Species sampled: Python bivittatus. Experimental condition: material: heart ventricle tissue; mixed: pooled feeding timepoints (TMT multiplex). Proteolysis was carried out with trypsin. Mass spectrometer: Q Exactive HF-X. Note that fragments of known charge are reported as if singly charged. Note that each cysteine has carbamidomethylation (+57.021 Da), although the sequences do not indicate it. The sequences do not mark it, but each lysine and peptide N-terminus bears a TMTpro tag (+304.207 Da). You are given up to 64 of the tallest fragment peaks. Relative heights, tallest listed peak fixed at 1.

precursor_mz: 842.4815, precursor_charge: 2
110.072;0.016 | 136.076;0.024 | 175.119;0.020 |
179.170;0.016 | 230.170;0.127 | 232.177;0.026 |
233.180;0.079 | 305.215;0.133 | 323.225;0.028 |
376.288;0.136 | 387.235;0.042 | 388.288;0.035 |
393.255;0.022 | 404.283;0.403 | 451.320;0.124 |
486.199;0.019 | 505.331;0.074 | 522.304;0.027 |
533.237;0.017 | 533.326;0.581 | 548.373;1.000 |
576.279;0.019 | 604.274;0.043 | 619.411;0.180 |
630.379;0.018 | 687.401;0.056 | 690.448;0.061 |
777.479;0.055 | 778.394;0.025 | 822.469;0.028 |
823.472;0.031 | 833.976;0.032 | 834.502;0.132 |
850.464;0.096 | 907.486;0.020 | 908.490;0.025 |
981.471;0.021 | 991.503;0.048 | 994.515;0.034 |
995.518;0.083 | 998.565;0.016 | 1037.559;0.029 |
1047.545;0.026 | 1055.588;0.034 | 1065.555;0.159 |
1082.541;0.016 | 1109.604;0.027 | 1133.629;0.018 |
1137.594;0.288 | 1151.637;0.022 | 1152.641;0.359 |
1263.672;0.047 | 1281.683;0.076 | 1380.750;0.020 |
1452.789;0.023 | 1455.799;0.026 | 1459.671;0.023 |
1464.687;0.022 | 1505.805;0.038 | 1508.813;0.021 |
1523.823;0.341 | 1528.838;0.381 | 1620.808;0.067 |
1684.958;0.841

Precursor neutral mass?
With 1.00728 as the proton mass, (m/z − 1.00728) × 2 = 1682.948 Da.

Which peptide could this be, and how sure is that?
VEPGYGSAAPK, probability 99%

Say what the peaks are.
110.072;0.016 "n/a" | 136.076;0.024 "immonium Y" | 175.119;0.020 "n/a" |
179.170;0.016 "n/a" | 230.170;0.127 "n/a" | 232.177;0.026 "n/a" |
233.180;0.079 "n/a" | 305.215;0.133 "intact tag" | 323.225;0.028 "n/a" |
376.288;0.136 "a(1)" | 387.235;0.042 "n/a" | 388.288;0.035 "n/a" |
393.255;0.022 "n/a" | 404.283;0.403 "b(1)" | 451.320;0.124 "y(1)" |
486.199;0.019 "n/a" | 505.331;0.074 "a(2)" | 522.304;0.027 "n/a" |
533.237;0.017 "int(PGYGSA)" | 533.326;0.581 "b(2)" | 548.373;1.000 "y(2)" |
576.279;0.019 "n/a" | 604.274;0.043 "n/a" | 619.411;0.180 "y(3)" |
630.379;0.018 "b(3)" | 687.401;0.056 "b(4)" | 690.448;0.061 "y(4)" |
777.479;0.055 "y(5)" | 778.394;0.025 "n/a" | 822.469;0.028 "a(5)" |
823.472;0.031 "n/a" | 833.976;0.032 "parent-NH3++" | 834.502;0.132 "y(6)" |
850.464;0.096 "b(5)" | 907.486;0.020 "b(6)" | 908.490;0.025 "n/a" |
981.471;0.021 "n/a" | 991.503;0.048 "n/a" | 994.515;0.034 "b(7)" |
995.518;0.083 "n/a" | 998.565;0.016 "n/a" | 1037.559;0.029 "y(8)-NH3" |
1047.545;0.026 "b(8)-H2O" | 1055.588;0.034 "n/a" | 1065.555;0.159 "b(8)" |
1082.541;0.016 "n/a" | 1109.604;0.027 "n/a" | 1133.629;0.018 "y(9)-H2O" |
1137.594;0.288 "n/a" | 1151.637;0.022 "y(9)" | 1152.641;0.359 "n/a" |
1263.672;0.047 "n/a" | 1281.683;0.076 "n/a" | 1380.750;0.020 "n/a" |
1452.789;0.023 "n/a" | 1455.799;0.026 "n/a" | 1459.671;0.023 "n/a" |
1464.687;0.022 "n/a" | 1505.805;0.038 "n/a" | 1508.813;0.021 "n/a" |
1523.823;0.341 "n/a" | 1528.838;0.381 "n/a" | 1620.808;0.067 "n/a" |
1684.958;0.841 "n/a"